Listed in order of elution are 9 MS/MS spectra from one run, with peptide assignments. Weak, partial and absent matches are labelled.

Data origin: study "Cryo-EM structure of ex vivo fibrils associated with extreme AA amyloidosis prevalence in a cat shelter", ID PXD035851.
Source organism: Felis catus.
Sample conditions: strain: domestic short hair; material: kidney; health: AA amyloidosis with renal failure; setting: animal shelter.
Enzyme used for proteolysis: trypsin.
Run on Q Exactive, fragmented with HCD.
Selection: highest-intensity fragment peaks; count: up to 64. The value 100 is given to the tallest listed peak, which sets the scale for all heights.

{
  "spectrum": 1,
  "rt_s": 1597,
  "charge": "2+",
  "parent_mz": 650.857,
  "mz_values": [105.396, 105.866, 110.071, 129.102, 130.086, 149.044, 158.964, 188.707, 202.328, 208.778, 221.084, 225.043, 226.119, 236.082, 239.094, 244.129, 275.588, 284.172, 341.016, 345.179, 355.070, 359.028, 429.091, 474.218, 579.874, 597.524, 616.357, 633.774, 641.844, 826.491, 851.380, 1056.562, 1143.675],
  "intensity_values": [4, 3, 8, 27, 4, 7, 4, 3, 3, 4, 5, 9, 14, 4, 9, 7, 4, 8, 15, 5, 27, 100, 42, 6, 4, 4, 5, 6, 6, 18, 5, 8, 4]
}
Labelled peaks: y2 +HK 284.172; y5 +KGF 616.357; y7 +PI 826.491; b2 +DK 244.129; b3 +T 345.179; b4 +E 474.218; y1-H2O 129.102; y1-NH3 130.086; b2-H2O 226.119; parent-NH3(2+) 641.844; imm H 110.071
First choice: DKTEPIKGFHK isolated at M+1
Confidence: 0.99
Other possibilities: none in contention

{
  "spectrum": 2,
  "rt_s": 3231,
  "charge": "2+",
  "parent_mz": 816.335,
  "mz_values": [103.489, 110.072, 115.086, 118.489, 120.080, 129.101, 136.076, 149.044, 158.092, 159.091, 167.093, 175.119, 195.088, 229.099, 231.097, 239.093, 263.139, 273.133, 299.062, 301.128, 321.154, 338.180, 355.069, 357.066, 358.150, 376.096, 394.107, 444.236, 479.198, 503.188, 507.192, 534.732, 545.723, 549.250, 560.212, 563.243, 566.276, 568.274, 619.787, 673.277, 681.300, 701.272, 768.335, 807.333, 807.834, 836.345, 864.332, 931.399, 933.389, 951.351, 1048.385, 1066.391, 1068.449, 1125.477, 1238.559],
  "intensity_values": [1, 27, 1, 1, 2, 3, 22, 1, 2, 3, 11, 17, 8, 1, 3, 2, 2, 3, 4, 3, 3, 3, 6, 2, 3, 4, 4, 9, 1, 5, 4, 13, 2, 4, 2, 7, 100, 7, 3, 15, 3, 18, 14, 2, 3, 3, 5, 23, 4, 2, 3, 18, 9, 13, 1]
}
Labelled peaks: y1 +R 175.119; y2 +Y 338.180; y4 +PM 566.276; y5 +D 681.300; y6 +S 768.335; y7 +Y 931.399; y8 +H 1068.449; y8(2+) 534.732; y9 +G 1125.477; y9(2+) 563.243; y10 +L 1238.559; y10(2+) 619.787; b3 +C(+39.99)SY 394.107; b4 +L 507.192; b6 +GH 701.272; b7 +Y 864.332; b9 +SD 1066.391; y1-NH3 158.092; y2-NH3 321.154; y4-NH3 549.250; b3-H2O 376.096; b9-H2O 1048.385; a4 479.198; a6 673.277; a7 836.345; parent-H2O(2+) 807.333; internal GH-CO 167.093; internal GH 195.088; internal PM 229.099; internal HY-CO 273.133; internal HY 301.128; internal GHY 358.150; internal HYSD 503.188; imm H 110.072; imm Y 136.076; parent-H2O(2+) 13C 807.834
First choice: C(+39.99)SYLGHYSDPMYR
Confidence: 0.70
Other possibilities: none in contention

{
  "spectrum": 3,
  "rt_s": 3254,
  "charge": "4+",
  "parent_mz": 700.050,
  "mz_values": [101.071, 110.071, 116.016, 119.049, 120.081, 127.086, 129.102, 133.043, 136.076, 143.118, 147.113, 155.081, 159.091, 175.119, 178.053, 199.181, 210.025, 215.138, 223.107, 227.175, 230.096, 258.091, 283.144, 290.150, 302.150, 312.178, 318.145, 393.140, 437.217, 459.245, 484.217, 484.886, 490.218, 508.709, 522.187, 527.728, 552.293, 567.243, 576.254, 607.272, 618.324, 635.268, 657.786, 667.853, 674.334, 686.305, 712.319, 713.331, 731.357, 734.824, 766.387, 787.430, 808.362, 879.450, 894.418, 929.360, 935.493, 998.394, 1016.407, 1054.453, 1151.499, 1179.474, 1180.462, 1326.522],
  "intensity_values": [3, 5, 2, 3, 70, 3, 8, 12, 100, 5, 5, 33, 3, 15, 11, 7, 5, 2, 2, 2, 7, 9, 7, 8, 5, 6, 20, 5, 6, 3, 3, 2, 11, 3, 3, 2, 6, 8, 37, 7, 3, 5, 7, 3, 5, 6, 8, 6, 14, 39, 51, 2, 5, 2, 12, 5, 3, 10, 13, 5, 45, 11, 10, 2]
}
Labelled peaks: y1 +R 175.119; y2 +H 312.178; y3 +F 459.245; y5 +TN 674.334; y6 +G 731.357; y7 +Y 894.418; y8 +C(+57.02) 1054.453; y8(2+) 527.728; y9 +P 1151.499; y9(2+) 576.254; y10(2+) +Y 657.786; y11(2+) +G 686.305; y12(2+) +P 734.824; y12(3+) 490.218; y13(2+) +F 808.362; b4 552.293; b5 +C(+57.02) 712.319; b8 +C(+57.02)GS 1016.407; b8(2+) 508.709; b9 +Y 1179.474; b10 +F 1326.522; y9-H2O(2+) 567.243; b8-H2O 998.394; internal PG-CO 127.086; internal PG 155.081; internal PC(+57.02)-CO 230.096; internal PC(+57.02) 258.091; internal FPG 302.150; internal PGY 318.145; imm H 110.071; imm F 120.081; imm C(cam) 133.043; imm Y 136.076
First choice: TRFFC(+57.02)C(+57.02)GSYFPGYPC(+57.02)YGTNFHR isolated at M+3
Confidence: 0.99
Other possibilities: none in contention

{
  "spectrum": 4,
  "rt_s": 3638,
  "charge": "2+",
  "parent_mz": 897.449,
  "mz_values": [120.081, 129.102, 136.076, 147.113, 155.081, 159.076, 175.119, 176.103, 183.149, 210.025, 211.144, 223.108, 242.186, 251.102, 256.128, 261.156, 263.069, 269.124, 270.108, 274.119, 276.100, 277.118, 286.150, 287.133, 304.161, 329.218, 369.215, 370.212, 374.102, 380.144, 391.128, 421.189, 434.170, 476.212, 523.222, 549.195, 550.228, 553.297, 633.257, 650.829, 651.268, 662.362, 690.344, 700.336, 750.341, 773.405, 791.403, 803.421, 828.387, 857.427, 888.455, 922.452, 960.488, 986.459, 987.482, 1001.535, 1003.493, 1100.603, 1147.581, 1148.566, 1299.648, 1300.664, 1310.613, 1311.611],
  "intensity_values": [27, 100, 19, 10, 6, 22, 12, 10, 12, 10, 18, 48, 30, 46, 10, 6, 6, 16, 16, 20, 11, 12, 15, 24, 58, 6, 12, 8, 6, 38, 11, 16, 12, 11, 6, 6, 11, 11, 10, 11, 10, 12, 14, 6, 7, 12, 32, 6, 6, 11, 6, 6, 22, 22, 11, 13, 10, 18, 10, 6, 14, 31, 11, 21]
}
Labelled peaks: y1 +R(+0.98) 176.103; y2 +Q 304.161; y8 1003.493; b2 +LK 242.186; b3 +S 329.218; b5 +WF 662.362; b6 +E 791.403; b7 +P 888.455; b8 +L 1001.535; b9 +V 1100.603; y1-NH3 159.076; y2-H2O 286.150; y2-NH3 287.133; y3-NH3 434.170; y4-NH3 549.195; y8-NH3 986.459; b6-H2O 773.405; internal QDM(+15.99) 391.128; internal SWF 421.189; internal SWFE 550.228; internal PLVQD 553.297; internal PLVQDM(+15.99) 700.336; imm F 120.081
First choice: LKSWFEPLVQDM(+15.99)QR(+0.98)
Confidence: 0.99
Other possibilities: none in contention

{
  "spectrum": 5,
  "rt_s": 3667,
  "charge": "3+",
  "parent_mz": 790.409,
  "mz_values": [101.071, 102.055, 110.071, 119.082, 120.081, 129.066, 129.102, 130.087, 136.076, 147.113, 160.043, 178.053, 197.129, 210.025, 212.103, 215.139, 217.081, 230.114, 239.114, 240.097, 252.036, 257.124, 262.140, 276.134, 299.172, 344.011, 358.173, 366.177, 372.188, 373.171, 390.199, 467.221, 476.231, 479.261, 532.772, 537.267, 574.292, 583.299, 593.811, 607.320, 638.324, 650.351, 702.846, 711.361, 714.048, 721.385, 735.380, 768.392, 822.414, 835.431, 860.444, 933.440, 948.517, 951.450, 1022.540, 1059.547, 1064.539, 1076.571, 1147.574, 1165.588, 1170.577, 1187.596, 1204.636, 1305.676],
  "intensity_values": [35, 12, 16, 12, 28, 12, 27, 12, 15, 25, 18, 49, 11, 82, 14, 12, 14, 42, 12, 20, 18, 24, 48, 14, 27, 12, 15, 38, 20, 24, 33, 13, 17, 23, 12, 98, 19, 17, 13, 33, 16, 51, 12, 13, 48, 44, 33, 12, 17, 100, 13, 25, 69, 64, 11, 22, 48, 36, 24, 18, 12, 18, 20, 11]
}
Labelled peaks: y1 +K 147.113; y2 +D 262.140; y3 +Q 390.199; y4 +F 537.267; y5 +L 650.351; y6 +A 721.385; y7 +N 835.431; y8 +L 948.517; y9 +Q 1076.571; y10 +Q 1204.636; y11 +T 1305.676; b3 +VEH 366.177; b4 +L 479.261; b5 +Q 607.320; b6 +Q 735.380; b7 +S 822.414; b8 +E 951.450; b8(2+) 476.231; b9 +L 1064.539; b9(2+) 532.772; b10 +T 1165.588; b10(2+) 583.299; b12(2+) +QQ 711.361; b15(2+) +LNA 860.444; y1-H2O 129.102; y1-NH3 130.087; y3-H2O 372.188; y3-NH3 373.171; y9-NH3 1059.547; y10-NH3 1187.596; y10-H2O(2+) 593.811; b8-H2O 933.440; b8-H2O(2+) 467.221; b10-H2O 1147.574; b10-H2O(2+) 574.292; b11-H2O(2+) 638.324; b12-NH3(2+) 702.846; internal LT-H2O 197.129; internal TQ-H2O 212.103; internal LT 215.139; internal SE 217.081; internal TQ 230.114; internal QQ 257.124; internal FQ 276.134; internal LNA 299.172; internal TQQ 358.173; imm Q 101.071; imm E 102.055; imm H 110.071; imm F 120.081
First choice: VEHLQQSELTQQLNALFQDK
Confidence: 0.99
Other possibilities: none in contention

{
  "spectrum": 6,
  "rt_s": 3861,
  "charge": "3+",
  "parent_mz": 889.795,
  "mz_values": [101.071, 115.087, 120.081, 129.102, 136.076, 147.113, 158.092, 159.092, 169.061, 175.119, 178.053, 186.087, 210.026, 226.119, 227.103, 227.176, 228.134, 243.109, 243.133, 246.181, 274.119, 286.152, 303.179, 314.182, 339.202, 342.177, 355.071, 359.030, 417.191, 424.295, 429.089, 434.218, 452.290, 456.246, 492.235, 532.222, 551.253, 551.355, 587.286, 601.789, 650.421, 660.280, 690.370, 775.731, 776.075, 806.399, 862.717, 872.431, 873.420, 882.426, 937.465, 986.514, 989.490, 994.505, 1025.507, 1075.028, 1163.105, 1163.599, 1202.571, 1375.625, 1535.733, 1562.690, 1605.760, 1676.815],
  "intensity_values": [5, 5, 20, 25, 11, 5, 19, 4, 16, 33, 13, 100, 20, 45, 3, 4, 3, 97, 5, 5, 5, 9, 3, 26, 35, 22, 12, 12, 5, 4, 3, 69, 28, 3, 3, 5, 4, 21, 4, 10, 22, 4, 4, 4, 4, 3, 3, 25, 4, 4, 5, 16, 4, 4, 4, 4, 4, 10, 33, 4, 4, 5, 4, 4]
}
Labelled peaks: y1 +K 147.113; y2 +V 246.181; y6 690.370; y10 1202.571; y10(2+) 601.789; y14 1562.690; y17(2+) +VVI 937.465; y21(2+) 1163.105; b2 +NA 186.087; b3 +G 243.109; b4 +V 342.177; y1-H2O 129.102; b2-NH3 169.061; a2 158.092; a4 314.182; internal AGV 228.134; internal PQI 339.202; internal PQIL 452.290; internal PQILV 551.355; internal PQILVV 650.421; imm Q 101.071; imm Y 136.076; y21(2+) 13C 1163.599
First choice: NAGVPQILVVITSGDPHYDVSEEVK isolated at M+1
Confidence: 0.90
Other possibilities: none in contention

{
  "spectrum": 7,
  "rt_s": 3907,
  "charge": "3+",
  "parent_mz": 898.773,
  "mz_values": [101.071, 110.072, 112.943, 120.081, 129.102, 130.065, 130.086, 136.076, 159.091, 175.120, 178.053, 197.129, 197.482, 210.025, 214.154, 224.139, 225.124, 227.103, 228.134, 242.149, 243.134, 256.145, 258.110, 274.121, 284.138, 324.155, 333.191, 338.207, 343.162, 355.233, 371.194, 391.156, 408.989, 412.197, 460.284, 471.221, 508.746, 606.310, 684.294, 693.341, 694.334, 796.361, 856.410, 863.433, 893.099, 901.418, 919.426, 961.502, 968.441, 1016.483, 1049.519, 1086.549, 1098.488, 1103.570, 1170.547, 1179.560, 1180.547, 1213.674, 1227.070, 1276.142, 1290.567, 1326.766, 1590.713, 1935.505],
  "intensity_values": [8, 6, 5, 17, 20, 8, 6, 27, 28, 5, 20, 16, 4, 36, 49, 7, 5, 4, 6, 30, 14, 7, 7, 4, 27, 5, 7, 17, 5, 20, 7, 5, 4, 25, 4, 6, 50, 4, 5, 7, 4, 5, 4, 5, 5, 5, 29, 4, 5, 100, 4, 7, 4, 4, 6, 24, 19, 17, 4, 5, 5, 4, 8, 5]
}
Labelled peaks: y2 +WK 333.191; y4 +SW 606.310; y5 +S 693.341; y7 +PE 919.426; y8 +P 1016.483; y8(2+) 508.746; y9 +Y 1179.560; y12 +PWQ 1590.713; b2 +QL 242.149; b3 +L 355.233; b9 1103.570; y1-H2O 129.102; y1-NH3 130.086; y7-H2O 901.418; y10-NH3 1290.567; b2-H2O 224.139; b2-NH3 225.124; b3-NH3 338.207; b7-H2O 856.410; b9-NH3 1086.549; a1 101.071; a2 214.154; internal PE 227.103; internal LE 243.134; internal PW-CO 256.145; internal EQ 258.110; internal PW 284.138; internal PPE 324.155; internal LEQ 371.194; internal PWQ 412.197; internal PPESSW 684.294; imm F 120.081; imm Y 136.076; imm W 159.091
First choice: QLLEQFDKTPWQYPPESSWWK isolated at M+1
Confidence: 0.60
Other possibilities: QLLEQFDKTPWQ(+0.98)YPPESSWWK (0.30)
The extra dalton could be deamidation or an isotope peak.

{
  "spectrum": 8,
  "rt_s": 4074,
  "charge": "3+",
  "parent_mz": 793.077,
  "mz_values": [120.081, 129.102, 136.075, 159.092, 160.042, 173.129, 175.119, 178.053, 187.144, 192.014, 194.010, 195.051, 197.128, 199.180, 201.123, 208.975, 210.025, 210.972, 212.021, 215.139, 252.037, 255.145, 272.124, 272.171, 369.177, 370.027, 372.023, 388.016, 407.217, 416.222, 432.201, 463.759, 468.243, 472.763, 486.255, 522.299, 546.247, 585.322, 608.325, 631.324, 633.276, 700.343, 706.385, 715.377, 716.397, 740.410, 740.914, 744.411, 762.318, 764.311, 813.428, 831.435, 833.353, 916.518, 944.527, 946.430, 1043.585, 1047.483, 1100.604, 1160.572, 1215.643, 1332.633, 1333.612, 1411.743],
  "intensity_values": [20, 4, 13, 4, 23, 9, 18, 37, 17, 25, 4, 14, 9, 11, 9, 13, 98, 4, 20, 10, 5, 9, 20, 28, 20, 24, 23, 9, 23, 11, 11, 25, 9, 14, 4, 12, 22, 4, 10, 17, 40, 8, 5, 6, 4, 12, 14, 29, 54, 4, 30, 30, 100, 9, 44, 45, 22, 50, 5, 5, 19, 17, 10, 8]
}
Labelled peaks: y1 +R 175.119; y2 +P 272.171; y3 +C(+57.02) 432.201; y4 +N 546.247; y5 +S 633.276; y6 +E 762.318; y7 +A 833.353; y8 +I 946.430; y9 +T 1047.483; y10 +L 1160.572; y12 +GD 1332.633; b5 631.324; b6 +L 744.411; b7 +S 831.435; b7(2+) 416.222; b8 +I 944.527; b8(2+) 472.763; b9 +V 1043.585; b9(2+) 522.299; b10 +G 1100.604; b11 +D 1215.643; b11(2+) 608.325; b13(2+) +LT 715.377; y2-NH3 255.145; b7-H2O 813.428; b7-H2O(2+) 407.217; b8-H2O(2+) 463.759; b13-H2O 1411.743; b13-H2O(2+) 706.385; internal LS-CO 173.129; internal LT-CO 187.144; internal LT-H2O 197.128; internal LS 201.123; internal LT 215.139; internal VGD 272.124
First choice: M(+15.99)RDVLLSIVGDLTIAESNC(+57.02)PR isolated at M+2
Confidence: 0.99
Other possibilities: none in contention

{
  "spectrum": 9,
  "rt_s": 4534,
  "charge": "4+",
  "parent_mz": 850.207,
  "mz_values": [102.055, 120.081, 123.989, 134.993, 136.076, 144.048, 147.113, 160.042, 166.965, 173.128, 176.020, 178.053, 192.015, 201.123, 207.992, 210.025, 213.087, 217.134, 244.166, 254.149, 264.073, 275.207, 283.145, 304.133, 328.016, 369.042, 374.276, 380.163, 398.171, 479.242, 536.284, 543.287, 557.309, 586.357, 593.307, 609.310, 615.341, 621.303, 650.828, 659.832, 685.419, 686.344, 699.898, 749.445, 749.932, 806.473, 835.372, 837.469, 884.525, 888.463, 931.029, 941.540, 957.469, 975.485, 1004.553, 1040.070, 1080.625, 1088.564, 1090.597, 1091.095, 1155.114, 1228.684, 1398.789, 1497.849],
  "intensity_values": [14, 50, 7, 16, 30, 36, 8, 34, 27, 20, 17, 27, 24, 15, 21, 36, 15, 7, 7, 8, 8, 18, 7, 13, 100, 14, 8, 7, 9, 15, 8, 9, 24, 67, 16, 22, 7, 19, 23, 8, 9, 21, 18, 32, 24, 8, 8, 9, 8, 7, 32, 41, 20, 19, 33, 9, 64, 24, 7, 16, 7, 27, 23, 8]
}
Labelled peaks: y1 +K 147.113; y2 +K 275.207; y3 +V 374.276; y5 +PD 586.357; y6 +V 685.419; y8 +AQ 884.525; y9 +G 941.540; y12 +SSL 1228.684; y14 +GL 1398.789; y14(2+) 699.898; y15 +V 1497.849; y15(2+) 749.445; y18(2+) +YSI 931.029; y19(2+) +F 1004.553; y20(2+) +A 1040.070; y21(2+) +T 1090.597; y22(2+) +E 1155.114; b5 543.287; b8 +PFT 888.463; b9 +S 975.485; b10 +L 1088.564; b11(2+) +E 609.310; b12(2+) +T 659.832; b3-H2O 254.149; b9-H2O 957.469; b9-H2O(2+) 479.242; b10-NH3(2+) 536.284; b12-H2O(2+) 650.828; b13-H2O(2+) 686.344; a3 244.166; internal SL-CO 173.128; internal SL 201.123; internal PD 213.087; internal FYS 398.171; imm E 102.055; imm F 120.081; imm Y 136.076; y21(2+) 13C 1091.095
First choice: ASLDRPFTSLETAFYSIVGLSSLGAQVPDVKK isolated at M+1
Confidence: 0.99
Other possibilities: none in contention